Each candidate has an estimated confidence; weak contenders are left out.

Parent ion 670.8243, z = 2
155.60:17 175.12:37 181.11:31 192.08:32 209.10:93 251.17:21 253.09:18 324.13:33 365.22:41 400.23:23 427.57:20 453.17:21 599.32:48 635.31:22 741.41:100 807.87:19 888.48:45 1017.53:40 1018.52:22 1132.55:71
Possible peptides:
1. AHDEFPMLPQR | 99%
PTMs: none | Chemical formula: C59H89N17O17S | Precursor mass error: -0.2 ppm | Matched intensity: 71% | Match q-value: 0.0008 | Residues the ladder does not order: P6-L8, P9-Q10
Fragment ions: y1 (175.12); a2 (181.11); b2 (209.10); internal-HD (253.09); b3 (324.13); y3 (400.23); b4 (453.17); y10++ (635.31); y6 (741.41); y7 (888.48); y8 (1017.53); y9 (1132.55)

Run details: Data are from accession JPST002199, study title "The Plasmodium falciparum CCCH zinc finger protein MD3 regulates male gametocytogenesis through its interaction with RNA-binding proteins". The proteins were cleaved with trypsin. Fragmentation was done with HCD.